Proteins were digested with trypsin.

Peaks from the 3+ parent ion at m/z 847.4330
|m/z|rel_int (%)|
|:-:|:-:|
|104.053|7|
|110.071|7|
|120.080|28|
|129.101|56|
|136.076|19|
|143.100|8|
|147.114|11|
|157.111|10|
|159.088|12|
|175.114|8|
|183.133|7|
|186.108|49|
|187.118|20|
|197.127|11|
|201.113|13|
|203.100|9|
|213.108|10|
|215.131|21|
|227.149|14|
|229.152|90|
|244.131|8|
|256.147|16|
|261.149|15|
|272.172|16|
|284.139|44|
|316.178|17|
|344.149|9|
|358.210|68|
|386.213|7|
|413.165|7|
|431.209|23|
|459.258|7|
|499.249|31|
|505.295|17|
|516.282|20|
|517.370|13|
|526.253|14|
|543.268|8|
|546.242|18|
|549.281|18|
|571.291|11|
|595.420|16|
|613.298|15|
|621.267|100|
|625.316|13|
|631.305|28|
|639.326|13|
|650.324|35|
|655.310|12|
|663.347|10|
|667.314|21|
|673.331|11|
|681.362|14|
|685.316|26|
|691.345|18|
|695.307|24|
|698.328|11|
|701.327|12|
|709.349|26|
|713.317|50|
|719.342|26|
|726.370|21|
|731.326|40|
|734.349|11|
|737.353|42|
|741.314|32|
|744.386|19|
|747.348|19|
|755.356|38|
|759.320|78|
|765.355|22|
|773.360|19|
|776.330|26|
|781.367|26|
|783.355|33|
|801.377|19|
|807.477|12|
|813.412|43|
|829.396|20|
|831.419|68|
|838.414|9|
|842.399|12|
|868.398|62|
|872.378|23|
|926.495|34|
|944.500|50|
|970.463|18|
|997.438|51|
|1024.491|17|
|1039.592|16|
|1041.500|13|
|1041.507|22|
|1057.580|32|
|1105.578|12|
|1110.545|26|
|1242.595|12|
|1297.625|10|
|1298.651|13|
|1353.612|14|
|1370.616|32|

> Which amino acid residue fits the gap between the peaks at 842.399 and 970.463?
Taking the difference yields 128.064, in agreement with glutamine (Q), residue mass 128.059.

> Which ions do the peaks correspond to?
y1 +K at 147.114, y3 +PN at 358.210, y4 +T at 459.258, y5 +G at 516.282, y6 +D at 631.305, y7 +L at 744.386, y8 +S at 831.419, y9 +L at 944.500, y10 +L at 1057.580, b5 at 499.249, b8 +TNQ at 842.399, b9 +Q at 970.463, b10 +A at 1041.500, b13 +VDD at 1370.616, y1-H2O at 129.101, y2-NH3 at 244.131, y6-H2O at 613.298, y7-H2O at 726.370, y8-H2O at 813.412, y9-H2O at 926.495, y10-H2O at 1039.592, b13-NH3 at 1353.612

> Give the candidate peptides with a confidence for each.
{"ANVDVTNQQAVDDLLLSLDGTPNK": 0.99}

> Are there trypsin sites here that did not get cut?
No missed cleavages.

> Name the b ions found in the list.
b5, b8, b9, b10 and b13.